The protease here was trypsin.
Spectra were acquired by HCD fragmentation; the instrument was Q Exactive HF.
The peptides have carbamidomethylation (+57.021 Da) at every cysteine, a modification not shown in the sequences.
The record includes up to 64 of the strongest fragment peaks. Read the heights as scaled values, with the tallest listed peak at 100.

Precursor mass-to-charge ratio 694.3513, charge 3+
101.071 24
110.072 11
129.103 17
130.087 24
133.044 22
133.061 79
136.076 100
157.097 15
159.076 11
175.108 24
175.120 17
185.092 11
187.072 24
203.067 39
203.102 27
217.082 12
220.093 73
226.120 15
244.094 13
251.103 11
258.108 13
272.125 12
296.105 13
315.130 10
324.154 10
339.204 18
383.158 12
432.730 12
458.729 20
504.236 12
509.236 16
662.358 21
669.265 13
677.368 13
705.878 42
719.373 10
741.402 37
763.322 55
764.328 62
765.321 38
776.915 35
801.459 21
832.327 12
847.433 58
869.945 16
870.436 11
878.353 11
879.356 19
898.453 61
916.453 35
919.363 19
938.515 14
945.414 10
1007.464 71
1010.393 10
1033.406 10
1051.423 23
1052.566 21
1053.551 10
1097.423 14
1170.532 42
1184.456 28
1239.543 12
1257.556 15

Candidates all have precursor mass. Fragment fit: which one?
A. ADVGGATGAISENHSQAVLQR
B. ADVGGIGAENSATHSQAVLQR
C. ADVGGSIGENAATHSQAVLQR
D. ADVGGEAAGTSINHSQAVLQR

D fits best. Matched fragment ions of the b and y series: 7 for A, 6 for B, 6 for C and 11 for D.

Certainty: 0.99
Annotation: 175.120 = y1, 801.459 = y7, 938.515 = y8, 1052.566 = y9, 677.368 = y12²⁺, 705.878 = y13²⁺, 741.402 = y14²⁺, 776.915 = y15²⁺, 869.945 = y17²⁺, 898.453 = y18²⁺, 187.072 = b2, 159.076 = a2, 244.094 = GGE internal, 258.108 = GEA internal, 272.125 = DVG internal, 315.130 = GGEA internal, 101.071 = Imm-Q, 110.072 = Imm-H
Likely also present: LPQPPEGQCYSN (2+), giving 133.061 = y1, 220.093 = y2, 339.204 = b3, 383.158 = y3, 719.373 = b7, 847.433 = b8, 1007.464 = b9, 1051.423 = y9, 1170.532 = b10, 1257.556 = b11